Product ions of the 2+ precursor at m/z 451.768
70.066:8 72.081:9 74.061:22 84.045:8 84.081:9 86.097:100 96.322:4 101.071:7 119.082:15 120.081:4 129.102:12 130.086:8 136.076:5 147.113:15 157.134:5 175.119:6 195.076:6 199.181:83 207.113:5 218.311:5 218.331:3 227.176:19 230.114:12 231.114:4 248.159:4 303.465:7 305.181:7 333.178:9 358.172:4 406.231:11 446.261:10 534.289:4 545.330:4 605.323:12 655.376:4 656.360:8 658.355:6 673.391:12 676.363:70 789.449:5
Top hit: LIAAQTGTK (secure, 99%)
Share of listed intensity explained: 74%; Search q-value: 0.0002; Source protein: Ubiquitin-like protein 5 (ubl, Q9V998); Taxon: Drosophila melanogaster; Measured neutral mass: 901.521 Da; Stretches of unproven order: none
Annotated peaks:
y1+	147.11
y2+	248.16
y3+	305.18
y4+	406.23
y5+	534.29
y6+	605.32
y7+	676.36
y8+	789.45
b2+	227.18
b7+	655.38
y1-H2O+	129.10
y1-NH3+	130.09
y7-H2O+	658.36
a2+	199.18
imm(T)	74.06
imm(Q-NH3)	84.05
imm(K-NH3)	84.08
imm(L/I)	86.10
imm(Q)	101.07
Probably co-isolated: TQQVLGEK, 2+, precursor 451.75. Ions: b2+ 230.11, y3+ 333.18, b3+ 358.17, y4+ 446.26, y5+ 545.33, y6+ 673.39

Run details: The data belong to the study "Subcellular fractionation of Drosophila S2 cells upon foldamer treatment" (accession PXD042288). The sample is from Drosophila melanogaster. Experimental condition: material: cultured cells; medium: Schneider's Drosophila medium; time: 48 h. The proteins were cleaved with trypsin. These are HCD spectra acquired on Q Exactive HF.